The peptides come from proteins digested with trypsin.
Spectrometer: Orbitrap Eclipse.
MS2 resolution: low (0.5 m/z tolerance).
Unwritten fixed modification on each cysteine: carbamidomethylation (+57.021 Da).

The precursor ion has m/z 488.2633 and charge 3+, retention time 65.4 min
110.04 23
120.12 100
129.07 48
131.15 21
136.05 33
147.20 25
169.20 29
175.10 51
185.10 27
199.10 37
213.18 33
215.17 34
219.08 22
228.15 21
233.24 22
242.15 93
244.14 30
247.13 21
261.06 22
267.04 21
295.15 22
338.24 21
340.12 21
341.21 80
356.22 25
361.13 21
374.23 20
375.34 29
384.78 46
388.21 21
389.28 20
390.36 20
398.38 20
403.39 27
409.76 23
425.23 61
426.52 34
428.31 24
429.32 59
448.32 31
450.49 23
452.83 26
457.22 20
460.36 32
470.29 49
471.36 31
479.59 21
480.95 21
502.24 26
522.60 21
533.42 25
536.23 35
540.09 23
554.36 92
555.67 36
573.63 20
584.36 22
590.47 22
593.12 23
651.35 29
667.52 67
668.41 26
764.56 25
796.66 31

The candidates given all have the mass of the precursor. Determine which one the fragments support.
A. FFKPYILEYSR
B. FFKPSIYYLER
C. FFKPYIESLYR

Answer: A
Series b and y, matched ions: 12 for A, 6 for B and 10 for C.

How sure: 0.99
Fragment matches: 120.12 = imm(F) | 136.05 = imm(Y) | 175.10 = y1 | 295.15 = b2 | 425.23 = y3 | 554.36 = y4 | 667.52 = y5 | 668.41 = y5+i | 796.66 = b6